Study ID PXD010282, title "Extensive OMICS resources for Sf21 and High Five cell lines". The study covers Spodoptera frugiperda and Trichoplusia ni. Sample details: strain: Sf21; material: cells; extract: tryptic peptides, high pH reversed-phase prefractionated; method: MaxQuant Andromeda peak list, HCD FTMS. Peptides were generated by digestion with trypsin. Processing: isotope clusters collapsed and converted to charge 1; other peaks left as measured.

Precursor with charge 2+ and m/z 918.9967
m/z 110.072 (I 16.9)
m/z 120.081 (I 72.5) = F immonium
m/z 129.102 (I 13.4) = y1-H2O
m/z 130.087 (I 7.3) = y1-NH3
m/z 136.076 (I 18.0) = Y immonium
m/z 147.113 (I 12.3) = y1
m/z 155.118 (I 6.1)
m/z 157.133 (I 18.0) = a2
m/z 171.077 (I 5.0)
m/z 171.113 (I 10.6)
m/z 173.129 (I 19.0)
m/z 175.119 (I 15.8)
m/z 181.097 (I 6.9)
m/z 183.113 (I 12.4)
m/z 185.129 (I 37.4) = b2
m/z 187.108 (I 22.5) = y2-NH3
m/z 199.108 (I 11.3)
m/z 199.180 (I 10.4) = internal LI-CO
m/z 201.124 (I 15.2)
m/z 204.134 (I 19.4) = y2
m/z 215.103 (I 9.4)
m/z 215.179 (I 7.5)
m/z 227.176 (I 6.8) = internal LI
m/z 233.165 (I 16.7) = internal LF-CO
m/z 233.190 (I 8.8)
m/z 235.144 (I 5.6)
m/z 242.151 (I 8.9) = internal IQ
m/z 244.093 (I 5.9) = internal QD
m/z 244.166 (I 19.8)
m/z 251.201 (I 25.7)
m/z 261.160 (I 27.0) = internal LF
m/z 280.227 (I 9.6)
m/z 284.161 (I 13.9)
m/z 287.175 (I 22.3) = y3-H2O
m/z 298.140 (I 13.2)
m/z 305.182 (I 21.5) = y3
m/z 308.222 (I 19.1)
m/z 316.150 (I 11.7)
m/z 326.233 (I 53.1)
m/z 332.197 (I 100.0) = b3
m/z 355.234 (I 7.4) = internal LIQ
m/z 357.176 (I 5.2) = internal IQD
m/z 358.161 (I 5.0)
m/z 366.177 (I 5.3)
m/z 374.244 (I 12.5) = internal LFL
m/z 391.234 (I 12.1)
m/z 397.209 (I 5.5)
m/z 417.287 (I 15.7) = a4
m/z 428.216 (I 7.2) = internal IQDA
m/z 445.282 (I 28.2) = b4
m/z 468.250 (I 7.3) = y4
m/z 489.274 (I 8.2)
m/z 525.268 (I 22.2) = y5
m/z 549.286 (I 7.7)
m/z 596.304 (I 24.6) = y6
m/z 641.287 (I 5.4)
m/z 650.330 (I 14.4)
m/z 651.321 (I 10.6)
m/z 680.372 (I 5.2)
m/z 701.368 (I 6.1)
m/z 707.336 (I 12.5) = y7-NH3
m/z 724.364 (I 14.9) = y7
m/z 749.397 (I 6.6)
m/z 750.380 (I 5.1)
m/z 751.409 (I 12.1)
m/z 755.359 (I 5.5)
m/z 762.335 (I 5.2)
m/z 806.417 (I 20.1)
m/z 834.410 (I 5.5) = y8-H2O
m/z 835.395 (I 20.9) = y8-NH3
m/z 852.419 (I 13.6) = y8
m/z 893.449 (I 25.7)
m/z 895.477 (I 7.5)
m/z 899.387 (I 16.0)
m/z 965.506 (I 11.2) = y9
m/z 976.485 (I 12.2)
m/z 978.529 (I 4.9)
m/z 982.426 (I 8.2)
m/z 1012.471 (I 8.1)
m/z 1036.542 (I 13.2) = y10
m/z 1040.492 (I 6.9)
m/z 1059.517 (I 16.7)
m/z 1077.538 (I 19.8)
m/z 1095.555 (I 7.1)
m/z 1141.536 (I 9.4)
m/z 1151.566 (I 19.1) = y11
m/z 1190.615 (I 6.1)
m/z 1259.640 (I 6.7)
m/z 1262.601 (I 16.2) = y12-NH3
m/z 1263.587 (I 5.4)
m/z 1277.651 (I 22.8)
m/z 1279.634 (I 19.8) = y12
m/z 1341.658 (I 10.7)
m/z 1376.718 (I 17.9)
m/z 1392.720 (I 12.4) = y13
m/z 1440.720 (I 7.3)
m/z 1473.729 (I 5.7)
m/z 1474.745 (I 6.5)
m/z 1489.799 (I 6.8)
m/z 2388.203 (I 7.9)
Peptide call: ALFLIQDAIQQAGYTGK
ID confidence: firm
PTMs: none
Calculated mass: 1835.9781 Da
Bond coverage: 15 of 16
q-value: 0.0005
Neutral mass: 1835.979 Da
Termini: one end was not made by the enzyme